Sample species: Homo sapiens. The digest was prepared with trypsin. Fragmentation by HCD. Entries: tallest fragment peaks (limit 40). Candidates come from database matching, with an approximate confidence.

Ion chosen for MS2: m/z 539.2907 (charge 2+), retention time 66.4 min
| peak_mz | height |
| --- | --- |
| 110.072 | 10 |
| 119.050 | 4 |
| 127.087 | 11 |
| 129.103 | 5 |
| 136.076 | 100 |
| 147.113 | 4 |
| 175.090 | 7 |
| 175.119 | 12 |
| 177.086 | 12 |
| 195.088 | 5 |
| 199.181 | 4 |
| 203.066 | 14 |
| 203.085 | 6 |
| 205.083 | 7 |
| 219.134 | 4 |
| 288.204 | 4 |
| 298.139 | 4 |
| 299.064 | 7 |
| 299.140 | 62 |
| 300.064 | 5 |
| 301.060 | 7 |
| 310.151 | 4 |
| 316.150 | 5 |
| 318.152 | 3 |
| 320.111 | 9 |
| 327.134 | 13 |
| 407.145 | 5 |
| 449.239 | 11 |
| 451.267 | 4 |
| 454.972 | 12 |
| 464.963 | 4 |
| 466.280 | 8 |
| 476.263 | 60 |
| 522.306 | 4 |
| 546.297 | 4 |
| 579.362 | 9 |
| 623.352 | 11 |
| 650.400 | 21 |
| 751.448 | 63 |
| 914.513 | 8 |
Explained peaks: y1-H2O+ at 129.10 | imm Y at 136.08 | y1+ at 147.11 | a2+ at 299.14 | b2+ at 327.13 | internal YTAL at 449.24 | y3+ at 466.28 | y4+ at 579.36 | y5+ at 650.40 | y6+ at 751.45 | y7+ at 914.51
Candidate: YYTALYRK
ID confidence: 0.99
Mods: none | Elemental formula: C52H76N12O13 | Precursor error: +1.3 ppm | Intensity explained: 56% | Species: Homo sapiens | Neutral mass: 1076.567 Da